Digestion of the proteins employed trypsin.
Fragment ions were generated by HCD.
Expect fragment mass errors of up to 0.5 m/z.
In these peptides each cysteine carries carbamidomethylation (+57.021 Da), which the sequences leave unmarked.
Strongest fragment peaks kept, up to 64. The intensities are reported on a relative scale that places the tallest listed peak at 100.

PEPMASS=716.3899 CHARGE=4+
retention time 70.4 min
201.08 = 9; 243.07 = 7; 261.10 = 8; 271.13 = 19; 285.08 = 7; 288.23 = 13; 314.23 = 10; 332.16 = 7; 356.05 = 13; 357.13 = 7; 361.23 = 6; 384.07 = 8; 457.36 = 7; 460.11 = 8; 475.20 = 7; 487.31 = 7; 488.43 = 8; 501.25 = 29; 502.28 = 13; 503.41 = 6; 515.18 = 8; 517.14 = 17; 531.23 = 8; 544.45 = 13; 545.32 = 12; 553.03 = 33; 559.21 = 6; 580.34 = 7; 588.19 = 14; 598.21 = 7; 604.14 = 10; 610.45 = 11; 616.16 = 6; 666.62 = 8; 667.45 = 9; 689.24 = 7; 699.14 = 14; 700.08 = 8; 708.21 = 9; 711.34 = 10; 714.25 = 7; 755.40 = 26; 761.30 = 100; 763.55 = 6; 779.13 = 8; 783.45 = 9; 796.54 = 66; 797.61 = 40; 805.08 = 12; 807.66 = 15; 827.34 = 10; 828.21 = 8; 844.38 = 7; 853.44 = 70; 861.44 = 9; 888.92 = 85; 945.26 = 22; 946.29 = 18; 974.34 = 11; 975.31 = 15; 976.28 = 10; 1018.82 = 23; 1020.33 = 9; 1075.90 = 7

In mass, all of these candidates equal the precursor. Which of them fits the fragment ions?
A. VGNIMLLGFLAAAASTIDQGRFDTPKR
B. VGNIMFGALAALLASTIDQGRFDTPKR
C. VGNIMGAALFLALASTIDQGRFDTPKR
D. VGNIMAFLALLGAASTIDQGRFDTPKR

C

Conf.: 0.99
Interpreted peaks: 243.07 a3, 271.13 b3, 285.08 y2-18, 384.07 b4, 501.25 y4, 502.28 y4+i, 515.18 b5, 553.03 y9^2, 598.21 y5-18, 610.45 y10^2, 616.16 y5, 714.25 b8, 761.30 y13^2, 763.55 y6, 783.45 y22^3, 796.54 y14^2, 827.34 b9, 853.44 y15^2, 888.92 y16^2, 945.26 y17^2, 974.34 b10, 1018.82 y18^2